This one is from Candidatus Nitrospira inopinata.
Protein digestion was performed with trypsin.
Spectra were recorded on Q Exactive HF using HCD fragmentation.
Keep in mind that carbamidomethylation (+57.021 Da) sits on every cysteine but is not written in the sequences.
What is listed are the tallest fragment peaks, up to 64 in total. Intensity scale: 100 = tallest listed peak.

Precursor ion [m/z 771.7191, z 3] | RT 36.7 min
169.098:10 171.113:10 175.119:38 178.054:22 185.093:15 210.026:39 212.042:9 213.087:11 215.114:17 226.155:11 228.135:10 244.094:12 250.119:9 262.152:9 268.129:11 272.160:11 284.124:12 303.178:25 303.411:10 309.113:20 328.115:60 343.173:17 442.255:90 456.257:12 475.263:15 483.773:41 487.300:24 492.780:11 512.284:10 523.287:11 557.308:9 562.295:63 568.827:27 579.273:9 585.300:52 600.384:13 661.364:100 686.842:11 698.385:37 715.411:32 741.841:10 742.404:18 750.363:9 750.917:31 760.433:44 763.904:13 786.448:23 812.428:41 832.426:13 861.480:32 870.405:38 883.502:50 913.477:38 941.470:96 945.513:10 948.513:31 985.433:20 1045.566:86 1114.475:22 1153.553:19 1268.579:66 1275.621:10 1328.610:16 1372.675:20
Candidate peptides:
* RADLEINEPDDPSTVVSNVSR [99%]
Share of listed intensity explained: 56%
Bond coverage: 17 of 20
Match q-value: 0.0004
Residues whose order the peaks leave open: R1-D3, N18-V19
Ion assignments:
175.119 → y1
185.093 → internal PS
213.087 → internal PD
228.135 → internal IN
244.094 → internal NE
262.152 → y2
328.115 → internal PDD
343.173 → b3
456.257 → b4
475.263 → y4
523.287 → y10(2+)
557.308 → a5
562.295 → y5
585.300 → b5
661.364 → y6
686.842 → y13(2+)
698.385 → b6
760.433 → y7
812.428 → b7
861.480 → y8
913.477 → a8
941.470 → b8
948.513 → y9
1045.566 → y10
1153.553 → b10
1268.579 → b11
1275.621 → y12
1372.675 → y13